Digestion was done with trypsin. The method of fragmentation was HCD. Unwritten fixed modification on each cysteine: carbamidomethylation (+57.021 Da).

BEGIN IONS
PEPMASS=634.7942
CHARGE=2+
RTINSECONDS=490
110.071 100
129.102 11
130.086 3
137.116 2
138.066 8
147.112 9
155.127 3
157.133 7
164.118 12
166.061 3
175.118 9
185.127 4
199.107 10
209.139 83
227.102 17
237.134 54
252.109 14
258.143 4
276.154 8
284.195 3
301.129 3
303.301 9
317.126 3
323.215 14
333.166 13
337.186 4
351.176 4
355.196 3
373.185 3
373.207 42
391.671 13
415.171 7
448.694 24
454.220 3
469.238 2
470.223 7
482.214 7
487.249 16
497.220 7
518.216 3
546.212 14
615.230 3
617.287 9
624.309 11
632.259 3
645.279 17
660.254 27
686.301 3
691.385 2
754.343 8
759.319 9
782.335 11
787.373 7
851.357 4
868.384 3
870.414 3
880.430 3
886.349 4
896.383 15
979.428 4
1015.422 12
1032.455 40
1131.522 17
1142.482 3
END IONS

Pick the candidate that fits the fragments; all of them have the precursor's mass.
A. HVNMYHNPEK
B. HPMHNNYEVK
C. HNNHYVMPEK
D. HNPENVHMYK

HVNMYHNPEK, option A. Matches (b and y ions) = 17 for A, 2 for B, 8 for C and 3 for D.

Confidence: 99%
Peak annotations: 110.071 H immonium; 129.102 y1-H2O; 130.086 y1-NH3; 147.112 y1; 199.107 int(PE-CO); 209.139 a2; 227.102 int(PE); 237.134 b2; 252.109 int(HN); 258.143 y2-H2O; 276.154 y2; 301.129 int(YH); 333.166 b3-H2O; 351.176 b3; 355.196 y3-H2O; 373.207 y3; 391.671 b6++; 415.171 int(YHN); 448.694 b7++; 454.220 a4; 469.238 y4-H2O; 470.223 y4-NH3; 482.214 b4; 487.249 y4; 497.220 b8++; 546.212 int(NMYH); 617.287 a5; 624.309 y5; 645.279 b5; 754.343 a6; 782.335 b6; 787.373 y6; 868.384 a7; 896.383 b7; 1015.422 y8-NH3; 1032.455 y8; 1131.522 y9